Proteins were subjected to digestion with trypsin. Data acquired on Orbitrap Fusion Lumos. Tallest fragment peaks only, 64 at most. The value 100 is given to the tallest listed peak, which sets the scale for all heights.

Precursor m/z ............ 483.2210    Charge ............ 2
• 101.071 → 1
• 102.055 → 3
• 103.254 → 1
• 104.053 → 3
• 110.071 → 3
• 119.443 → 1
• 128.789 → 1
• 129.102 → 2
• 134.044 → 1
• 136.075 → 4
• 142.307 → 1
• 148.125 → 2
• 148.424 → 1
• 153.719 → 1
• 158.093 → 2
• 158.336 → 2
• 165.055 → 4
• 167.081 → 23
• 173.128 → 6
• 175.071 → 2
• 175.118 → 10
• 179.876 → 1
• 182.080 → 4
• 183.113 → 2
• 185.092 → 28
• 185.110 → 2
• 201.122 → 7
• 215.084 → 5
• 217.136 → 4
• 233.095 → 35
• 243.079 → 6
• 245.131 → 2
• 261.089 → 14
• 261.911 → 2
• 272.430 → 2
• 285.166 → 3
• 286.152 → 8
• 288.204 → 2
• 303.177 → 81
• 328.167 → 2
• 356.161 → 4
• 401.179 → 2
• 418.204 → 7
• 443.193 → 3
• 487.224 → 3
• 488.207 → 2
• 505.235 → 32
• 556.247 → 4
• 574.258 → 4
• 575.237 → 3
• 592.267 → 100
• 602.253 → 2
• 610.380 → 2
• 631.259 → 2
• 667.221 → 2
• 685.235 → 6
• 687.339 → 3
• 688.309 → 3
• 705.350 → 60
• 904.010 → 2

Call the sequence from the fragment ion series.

Precursor m/z 483.2210 at 2+ works out to 964.427 Da neutral mass.

Reading the y ions from the C-terminus, with water plus a proton (19.018) as the start:
y1 175.118: +156.100 = R
y2 303.177: +128.059 = Q
y3 418.204: +115.027 = D
y4 505.235: +87.031 = S
y5 592.267: +87.032 = S
y6 705.350: +113.083 = L/I
Spacing between the final y ion and MH+: 260.08 = maybe E + M; order not shown

That gives <260.08>LSSDQR; these steps do not settle the rest. Leu and Ile weigh the same, so both are written L.

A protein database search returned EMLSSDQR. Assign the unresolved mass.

260.08 = EM (calculated 260.083)
Peptide mass: 964.428 Da (calculated).

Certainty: 99%
Assigned peaks:
y(1) 175.118
y(2) 303.177
y(3) 418.204
y(4) 505.235
y(5) 592.267
y(6) 705.350
b(2) 261.089
y(1)-NH3 158.093
y(2)-H2O 285.166
y(2)-NH3 286.152
y(3)-NH3 401.179
y(4)-H2O 487.224
y(4)-NH3 488.207
y(5)-H2O 574.258
y(5)-NH3 575.237
y(6)-H2O 687.339
b(2)-H2O 243.079
b(3)-H2O 356.161
b(4)-H2O 443.193
a(1) 102.055
a(2) 233.095
int. LS-CO 173.128
int. SS 175.071
int. LS-H2O 183.113
int. LS 201.122
int. ML-CO 217.136
int. ML 245.131
imm Q 101.071
imm M 104.053